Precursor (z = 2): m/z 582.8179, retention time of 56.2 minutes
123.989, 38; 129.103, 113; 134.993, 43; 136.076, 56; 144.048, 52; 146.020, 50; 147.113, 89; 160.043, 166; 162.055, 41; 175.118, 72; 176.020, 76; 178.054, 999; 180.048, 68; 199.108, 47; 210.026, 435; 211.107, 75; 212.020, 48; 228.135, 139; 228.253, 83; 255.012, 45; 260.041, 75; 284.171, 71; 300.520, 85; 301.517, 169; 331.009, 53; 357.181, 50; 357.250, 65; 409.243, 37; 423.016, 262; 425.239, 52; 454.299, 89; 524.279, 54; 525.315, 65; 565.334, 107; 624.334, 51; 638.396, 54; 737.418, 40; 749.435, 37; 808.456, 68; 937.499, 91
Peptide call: VQEALSQYVK - confident, 99%
Modified residues: none | Formula: C52H85N13O17 | Theoretical neutral mass: 1163.6186 Da | Precursor error: +2.2 ppm | Cleavages seen: 6 of 9 | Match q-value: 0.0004 | Observed mass: 1163.621 Da
Annotated peaks: y1 +K at 147.113, y3 +YV at 409.243, y5 +SQ at 624.334, y6 +L at 737.418, y7 +A at 808.456, y8 +E at 937.499, b2 +VQ at 228.135, b3 +E at 357.181, y1-H2O at 129.103, b2-NH3 at 211.107, immonium Y at 136.076

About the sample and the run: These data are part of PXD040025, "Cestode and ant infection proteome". This sample is of Temnothorax nylanderi origin. The enzyme used for digestion was trypsin. Mass spectrometer: Q Exactive HF. Fragmentation method: HCD.